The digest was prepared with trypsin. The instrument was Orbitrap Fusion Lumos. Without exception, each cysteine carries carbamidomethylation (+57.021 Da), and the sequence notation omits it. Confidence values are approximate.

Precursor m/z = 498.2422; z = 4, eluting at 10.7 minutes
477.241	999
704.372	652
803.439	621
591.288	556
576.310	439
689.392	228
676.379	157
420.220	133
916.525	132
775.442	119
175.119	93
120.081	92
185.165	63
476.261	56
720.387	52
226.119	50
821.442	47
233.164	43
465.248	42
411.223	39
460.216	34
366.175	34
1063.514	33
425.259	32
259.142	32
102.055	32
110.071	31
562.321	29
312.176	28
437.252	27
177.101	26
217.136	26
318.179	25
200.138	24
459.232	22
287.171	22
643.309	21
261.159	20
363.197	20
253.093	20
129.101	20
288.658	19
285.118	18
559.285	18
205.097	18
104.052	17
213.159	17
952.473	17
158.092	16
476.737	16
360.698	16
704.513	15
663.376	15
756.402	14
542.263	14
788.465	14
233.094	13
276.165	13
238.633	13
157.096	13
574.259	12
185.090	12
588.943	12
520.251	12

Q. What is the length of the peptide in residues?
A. 17 residues long.

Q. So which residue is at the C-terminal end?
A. Arginine (R)

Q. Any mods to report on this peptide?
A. No.

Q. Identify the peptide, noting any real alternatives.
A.
* FLGFVDTEEMTGTHLHR [confident]

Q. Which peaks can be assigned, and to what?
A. 102.06 Imm-E; 104.05 Imm-M; 110.07 Imm-H; 120.08 Imm-F; 158.09 y1-NH3; 175.12 y1; 233.16 a2; 261.16 b2; 312.18 y2; 318.18 b3; 360.70 y6++; 411.22 y7++; 425.26 y3; 437.25 a4; 465.25 b4; 476.74 y8++; 562.32 y4; 663.38 y5; 720.39 y6; 821.44 y7; 952.47 y8; 1063.51 y9-H2O